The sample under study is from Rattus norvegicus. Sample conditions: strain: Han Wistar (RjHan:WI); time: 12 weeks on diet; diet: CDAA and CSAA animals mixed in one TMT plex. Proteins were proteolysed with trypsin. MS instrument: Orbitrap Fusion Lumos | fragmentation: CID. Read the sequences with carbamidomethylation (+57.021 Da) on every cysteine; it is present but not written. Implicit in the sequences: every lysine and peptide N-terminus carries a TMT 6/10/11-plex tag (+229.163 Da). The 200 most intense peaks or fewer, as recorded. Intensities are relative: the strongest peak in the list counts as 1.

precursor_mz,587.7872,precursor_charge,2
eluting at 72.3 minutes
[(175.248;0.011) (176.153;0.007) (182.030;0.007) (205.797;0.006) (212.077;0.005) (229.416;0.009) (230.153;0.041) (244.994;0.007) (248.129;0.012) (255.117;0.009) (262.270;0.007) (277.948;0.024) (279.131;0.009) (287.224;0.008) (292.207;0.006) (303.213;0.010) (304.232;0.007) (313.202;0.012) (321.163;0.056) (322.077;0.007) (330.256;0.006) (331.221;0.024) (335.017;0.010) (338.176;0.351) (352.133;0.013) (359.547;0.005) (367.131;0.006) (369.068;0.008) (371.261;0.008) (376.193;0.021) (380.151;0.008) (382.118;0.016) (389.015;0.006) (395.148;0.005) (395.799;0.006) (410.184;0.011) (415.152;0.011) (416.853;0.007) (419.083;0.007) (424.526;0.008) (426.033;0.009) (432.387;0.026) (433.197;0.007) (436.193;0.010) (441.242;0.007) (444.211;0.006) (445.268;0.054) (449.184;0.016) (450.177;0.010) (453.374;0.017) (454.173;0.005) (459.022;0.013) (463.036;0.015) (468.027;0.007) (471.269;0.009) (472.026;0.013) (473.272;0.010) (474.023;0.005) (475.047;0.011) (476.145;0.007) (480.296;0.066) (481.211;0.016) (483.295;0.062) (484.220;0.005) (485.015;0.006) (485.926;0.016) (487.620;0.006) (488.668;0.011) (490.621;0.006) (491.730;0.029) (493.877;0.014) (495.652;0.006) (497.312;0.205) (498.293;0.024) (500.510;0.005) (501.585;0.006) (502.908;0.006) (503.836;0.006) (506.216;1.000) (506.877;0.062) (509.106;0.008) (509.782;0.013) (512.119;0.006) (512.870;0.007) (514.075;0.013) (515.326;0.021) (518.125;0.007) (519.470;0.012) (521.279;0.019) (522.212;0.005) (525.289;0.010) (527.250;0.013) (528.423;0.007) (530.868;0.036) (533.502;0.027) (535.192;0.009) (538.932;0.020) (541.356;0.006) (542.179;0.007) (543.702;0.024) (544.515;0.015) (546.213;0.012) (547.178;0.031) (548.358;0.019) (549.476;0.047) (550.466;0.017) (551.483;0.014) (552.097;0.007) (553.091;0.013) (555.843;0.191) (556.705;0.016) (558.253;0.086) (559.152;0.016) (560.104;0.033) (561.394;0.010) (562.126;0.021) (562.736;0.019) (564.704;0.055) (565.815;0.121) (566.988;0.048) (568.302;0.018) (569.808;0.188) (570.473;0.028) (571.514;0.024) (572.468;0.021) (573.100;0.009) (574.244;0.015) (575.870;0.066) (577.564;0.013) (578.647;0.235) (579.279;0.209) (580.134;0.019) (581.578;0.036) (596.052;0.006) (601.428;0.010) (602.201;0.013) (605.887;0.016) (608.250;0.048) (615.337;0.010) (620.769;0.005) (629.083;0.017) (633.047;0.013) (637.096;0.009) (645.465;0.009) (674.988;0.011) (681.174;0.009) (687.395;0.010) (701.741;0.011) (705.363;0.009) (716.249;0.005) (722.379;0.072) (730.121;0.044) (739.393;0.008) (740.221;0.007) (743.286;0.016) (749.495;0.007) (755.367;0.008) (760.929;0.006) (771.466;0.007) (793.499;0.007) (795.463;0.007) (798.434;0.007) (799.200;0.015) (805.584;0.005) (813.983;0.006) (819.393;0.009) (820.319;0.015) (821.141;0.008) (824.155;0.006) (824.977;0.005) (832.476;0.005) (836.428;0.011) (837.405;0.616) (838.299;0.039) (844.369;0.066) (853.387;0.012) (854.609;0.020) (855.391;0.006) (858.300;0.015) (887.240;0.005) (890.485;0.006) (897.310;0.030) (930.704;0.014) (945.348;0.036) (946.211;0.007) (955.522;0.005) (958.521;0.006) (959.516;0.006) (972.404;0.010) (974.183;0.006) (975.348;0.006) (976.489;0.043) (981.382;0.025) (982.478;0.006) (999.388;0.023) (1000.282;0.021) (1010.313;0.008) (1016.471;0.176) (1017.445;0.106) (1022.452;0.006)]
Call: TNYNDRY
Estimated confidence: 0.98
Mods: only the fixed ones | Formula: C48[13C]4H76N13[15N]O17 | Monoisotopic mass: 1173.5617 Da | Explained intensity: 18% | Bonds covered: 4 of 6 | Measured neutral mass: 1173.560 Da | Peptide ends: one end was not made by the enzyme
Ions assigned: 844.37 [y6], 331.22 [b1 +T], 445.27 [b2 +N], 722.38 [b4 +YN], 837.41 [b5 +D], 321.16 [y2-NH3], 436.19 [y3-NH3], 705.36 [b4-NH3], 819.39 [b5-H2O], 976.49 [b6-NH3], 579.28 [precursor-NH3++]